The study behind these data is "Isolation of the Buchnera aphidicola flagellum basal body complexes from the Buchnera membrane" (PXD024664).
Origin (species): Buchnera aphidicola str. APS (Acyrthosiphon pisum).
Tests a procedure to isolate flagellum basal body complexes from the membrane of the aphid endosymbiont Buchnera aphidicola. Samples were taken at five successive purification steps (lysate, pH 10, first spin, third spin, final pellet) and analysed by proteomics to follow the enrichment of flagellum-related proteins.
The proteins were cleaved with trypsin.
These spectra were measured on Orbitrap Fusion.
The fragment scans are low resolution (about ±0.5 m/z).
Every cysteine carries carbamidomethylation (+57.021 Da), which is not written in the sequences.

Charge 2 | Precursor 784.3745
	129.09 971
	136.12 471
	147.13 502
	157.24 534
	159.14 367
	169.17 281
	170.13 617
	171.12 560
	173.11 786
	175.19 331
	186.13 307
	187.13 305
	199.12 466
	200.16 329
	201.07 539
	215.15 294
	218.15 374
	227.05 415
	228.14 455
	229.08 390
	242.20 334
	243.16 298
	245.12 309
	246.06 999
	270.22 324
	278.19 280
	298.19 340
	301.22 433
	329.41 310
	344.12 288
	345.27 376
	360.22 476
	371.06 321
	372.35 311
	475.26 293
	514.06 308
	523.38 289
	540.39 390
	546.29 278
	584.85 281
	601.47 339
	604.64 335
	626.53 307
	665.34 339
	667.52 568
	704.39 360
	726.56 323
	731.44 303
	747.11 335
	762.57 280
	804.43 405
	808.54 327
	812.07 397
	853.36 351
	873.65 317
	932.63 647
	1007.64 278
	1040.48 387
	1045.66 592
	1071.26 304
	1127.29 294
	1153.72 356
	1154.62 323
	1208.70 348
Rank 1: NMNYLEVNDNTIK (0.99)
Modified residues: none | Molecular formula: C66H106N18O24S | Monoisotopic mass: 1566.7348 Da | Mass error: -0.2 ppm | Bond coverage: 7 of 12 | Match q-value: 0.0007 | Protein: Periplasmic chaperone PpiD (ppiD, P57550) | Position in protein: 107-119 | Precursor neutral mass: 1566.734 Da
Peak annotations:
	129.09 971 "y(1)-H2O"
	136.12 471 "imm. Y"
	147.13 502 "y(1)"
	157.24 534 "n/a"
	159.14 367 "n/a"
	169.17 281 "n/a"
	170.13 617 "n/a"
	171.12 560 "n/a"
	173.11 786 "n/a"
	175.19 331 "n/a"
	186.13 307 "n/a"
	187.13 305 "n/a"
	199.12 466 "n/a"
	200.16 329 "n/a"
	201.07 539 "n/a"
	215.15 294 "n/a"
	218.15 374 "a(2)"
	227.05 415 "n/a"
	228.14 455 "b(2)-H2O"
	229.08 390 "n/a"
	242.20 334 "y(2)-H2O"
	243.16 298 "n/a"
	245.12 309 "n/a"
	246.06 999 "b(2)"
	270.22 324 "n/a"
	278.19 280 "n/a"
	298.19 340 "n/a"
	301.22 433 "n/a"
	329.41 310 "n/a"
	344.12 288 "n/a"
	345.27 376 "n/a"
	360.22 476 "b(3)"
	371.06 321 "n/a"
	372.35 311 "n/a"
	475.26 293 "y(4)"
	514.06 308 "n/a"
	523.38 289 "b(4) or y(9)++"
	540.39 390 "n/a"
	546.29 278 "n/a"
	584.85 281 "n/a"
	601.47 339 "n/a"
	604.64 335 "n/a"
	626.53 307 "n/a"
	665.34 339 "n/a"
	667.52 568 "n/a"
	704.39 360 "y(6)"
	726.56 323 "n/a"
	731.44 303 "n/a"
	747.11 335 "n/a"
	762.57 280 "n/a"
	804.43 405 "n/a"
	808.54 327 "n/a"
	812.07 397 "n/a"
	853.36 351 "n/a"
	873.65 317 "n/a"
	932.63 647 "y(8)"
	1007.64 278 "n/a"
	1040.48 387 "n/a"
	1045.66 592 "y(9)"
	1071.26 304 "n/a"
	1127.29 294 "n/a"
	1153.72 356 "n/a"
	1154.62 323 "n/a"
	1208.70 348 "y(10)"